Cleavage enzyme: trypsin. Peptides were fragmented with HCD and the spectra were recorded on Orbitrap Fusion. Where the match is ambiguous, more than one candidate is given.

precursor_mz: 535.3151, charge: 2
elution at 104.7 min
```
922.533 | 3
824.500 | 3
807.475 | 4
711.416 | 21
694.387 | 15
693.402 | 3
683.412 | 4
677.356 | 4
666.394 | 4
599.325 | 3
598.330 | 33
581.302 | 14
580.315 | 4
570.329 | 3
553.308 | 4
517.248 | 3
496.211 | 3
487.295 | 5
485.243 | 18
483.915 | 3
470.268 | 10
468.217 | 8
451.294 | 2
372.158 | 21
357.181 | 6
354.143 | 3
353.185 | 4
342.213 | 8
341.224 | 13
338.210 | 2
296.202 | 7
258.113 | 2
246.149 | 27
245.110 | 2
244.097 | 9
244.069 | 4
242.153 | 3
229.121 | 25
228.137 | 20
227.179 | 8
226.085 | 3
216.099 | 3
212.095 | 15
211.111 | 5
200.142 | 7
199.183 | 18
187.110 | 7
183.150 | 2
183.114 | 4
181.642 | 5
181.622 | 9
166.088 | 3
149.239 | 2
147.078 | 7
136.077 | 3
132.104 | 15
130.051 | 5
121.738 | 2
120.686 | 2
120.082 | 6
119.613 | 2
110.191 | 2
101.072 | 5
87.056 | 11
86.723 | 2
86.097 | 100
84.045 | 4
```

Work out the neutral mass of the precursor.
1068.616 Da; that is (m/z − 1.00728) times 2.

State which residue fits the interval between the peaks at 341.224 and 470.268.
Gap 129.044: glutamate (E), residue mass 129.043.

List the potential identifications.
LLNEQILNL
Match confidence: confident, 99%

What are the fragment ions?
y1 132.104
y2 246.149
b2 227.179
b3 341.224
b4 470.268
b5 598.330
b6 711.416
b7 824.500
y2-H2O 228.137
y2-NH3 229.121
b5-H2O 580.315
b5-NH3 581.302
b6-H2O 693.402
b6-NH3 694.387
b7-NH3 807.475
a2 199.183
int(NE-CO) 216.099
int(NE-H2O) 226.085
int(QI) 242.153
int(NE) 244.097
int(EQ) 258.113
int(LNE) 357.181
int(NEQ) 372.158
int(LNEQ) 485.243
imm(E-H2O) 84.045
imm(L/I) 86.097
imm(N) 87.056
imm(Q) 101.072